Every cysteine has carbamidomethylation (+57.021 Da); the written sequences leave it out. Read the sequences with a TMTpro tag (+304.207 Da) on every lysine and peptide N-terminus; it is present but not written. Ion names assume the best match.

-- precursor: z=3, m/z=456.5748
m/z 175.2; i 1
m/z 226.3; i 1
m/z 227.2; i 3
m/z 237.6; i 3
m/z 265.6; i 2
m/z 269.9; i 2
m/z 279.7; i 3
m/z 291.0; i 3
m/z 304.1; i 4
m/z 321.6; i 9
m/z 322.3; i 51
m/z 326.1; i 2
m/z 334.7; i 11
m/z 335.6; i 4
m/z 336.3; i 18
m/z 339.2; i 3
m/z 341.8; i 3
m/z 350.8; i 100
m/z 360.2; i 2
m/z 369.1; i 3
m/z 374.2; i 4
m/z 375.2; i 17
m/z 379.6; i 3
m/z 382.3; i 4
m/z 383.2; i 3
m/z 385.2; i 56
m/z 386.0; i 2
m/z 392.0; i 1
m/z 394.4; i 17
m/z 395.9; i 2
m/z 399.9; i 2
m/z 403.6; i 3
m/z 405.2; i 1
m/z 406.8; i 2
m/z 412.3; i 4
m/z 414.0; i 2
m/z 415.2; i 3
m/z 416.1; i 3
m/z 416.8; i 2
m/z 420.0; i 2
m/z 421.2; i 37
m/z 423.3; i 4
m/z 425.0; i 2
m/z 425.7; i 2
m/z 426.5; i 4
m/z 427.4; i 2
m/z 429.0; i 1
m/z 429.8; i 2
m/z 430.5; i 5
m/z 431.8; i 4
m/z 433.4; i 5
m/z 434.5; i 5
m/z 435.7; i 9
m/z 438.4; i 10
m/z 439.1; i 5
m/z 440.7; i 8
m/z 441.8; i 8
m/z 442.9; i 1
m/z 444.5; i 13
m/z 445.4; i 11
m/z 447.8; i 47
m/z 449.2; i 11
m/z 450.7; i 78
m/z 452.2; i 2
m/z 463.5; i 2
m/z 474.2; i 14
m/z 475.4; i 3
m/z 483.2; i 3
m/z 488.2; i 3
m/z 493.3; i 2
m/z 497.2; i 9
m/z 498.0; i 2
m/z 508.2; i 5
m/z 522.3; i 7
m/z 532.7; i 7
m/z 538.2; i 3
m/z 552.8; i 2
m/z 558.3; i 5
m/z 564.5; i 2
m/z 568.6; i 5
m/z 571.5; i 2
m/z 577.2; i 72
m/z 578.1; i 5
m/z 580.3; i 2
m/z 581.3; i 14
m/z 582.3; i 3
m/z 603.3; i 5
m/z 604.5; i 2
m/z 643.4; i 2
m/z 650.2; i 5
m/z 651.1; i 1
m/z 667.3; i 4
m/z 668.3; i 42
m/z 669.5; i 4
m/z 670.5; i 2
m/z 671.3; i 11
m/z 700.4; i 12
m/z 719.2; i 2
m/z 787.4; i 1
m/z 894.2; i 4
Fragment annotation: 304.1 [y(2) +ER] | 375.2 [y(3) +A] | 474.2 [y(4) +V] | 237.6 [y(4)(2+)] | 603.3 [y(5) +E] | 700.4 [y(6) +P] | 350.8 [y(6)(2+)] | 787.4 [y(7) +S] | 394.4 [y(7)(2+)] | 452.2 [b(1) +F] | 581.3 [b(2) +E] | 668.3 [b(3) +S] | 334.7 [b(3)(2+)] | 447.8 [b(5)(2+) +PE] | 497.2 [b(6)(2+) +V] | 385.2 [y(7)-H2O(2+)] | 450.7 [precursor-H2O(3+)] | 582.3 [b(2) isotope] | 669.5 [b(3) isotope]
Proposed sequence: FESPEVAER [99%]
Theoretical neutral mass: 1366.7053 Da | Mass error: -2.0 ppm | Explained intensity: 48% | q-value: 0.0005 | Residues whose order the peaks leave open: E8-R9

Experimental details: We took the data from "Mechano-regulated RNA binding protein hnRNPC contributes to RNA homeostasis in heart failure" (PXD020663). Source organism: Homo sapiens. The digest was prepared with trypsin. Mass spectrometer Orbitrap Fusion Lumos, fragmentation CID. Fragment m/z values are accurate only to about 0.5.